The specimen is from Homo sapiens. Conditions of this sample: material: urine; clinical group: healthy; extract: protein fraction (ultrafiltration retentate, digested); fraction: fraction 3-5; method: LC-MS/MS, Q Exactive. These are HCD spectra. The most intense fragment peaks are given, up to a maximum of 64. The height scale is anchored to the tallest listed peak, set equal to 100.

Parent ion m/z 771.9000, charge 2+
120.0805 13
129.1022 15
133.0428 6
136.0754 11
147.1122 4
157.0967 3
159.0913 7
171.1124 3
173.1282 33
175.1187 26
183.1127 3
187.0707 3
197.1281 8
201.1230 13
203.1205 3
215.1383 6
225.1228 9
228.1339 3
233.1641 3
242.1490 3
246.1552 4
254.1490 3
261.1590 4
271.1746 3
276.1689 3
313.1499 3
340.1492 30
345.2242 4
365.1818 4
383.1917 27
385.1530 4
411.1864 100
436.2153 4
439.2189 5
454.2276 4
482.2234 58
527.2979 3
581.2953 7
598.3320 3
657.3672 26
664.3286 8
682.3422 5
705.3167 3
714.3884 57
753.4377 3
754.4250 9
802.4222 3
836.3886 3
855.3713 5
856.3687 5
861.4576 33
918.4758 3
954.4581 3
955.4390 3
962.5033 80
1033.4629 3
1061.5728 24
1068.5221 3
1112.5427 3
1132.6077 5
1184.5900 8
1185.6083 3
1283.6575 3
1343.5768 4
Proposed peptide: [-17.0265]-QLDAAVTFGPSQVAR (confidence 0.99)
PTMs: cyclisation to pyroglutamate on the N-terminus
Chemical formula: C68H107N19O22
Explained intensity: 79%
Backbone bonds with an ion: 11 of 14
Species: Homo sapiens
Precursor neutral mass: 1541.785 Da
Ion assignments: {"175.1187": "y1", "246.1552": "y2", "345.2242": "y3", "657.3672": "y6", "714.3884": "y7", "861.4576": "y8", "962.5033": "y9", "1061.5728": "y10", "1132.6077": "y11", "225.1228": "b2", "340.1492": "b3", "411.1864": "b4", "482.2234": "b5", "581.2953": "b6", "682.3422": "b7", "664.3286": "b7-H2O", "197.1281": "a2", "383.1917": "a4", "454.2276": "a5", "171.1124": "internal AV", "173.1282": "internal VT-CO", "183.1127": "internal VT-H2O", "187.0707": "internal DA", "201.1230": "internal VT", "228.1339": "internal QV", "242.1490": "internal AAV", "313.1499": "internal PSQ", "120.0805": "immonium F"}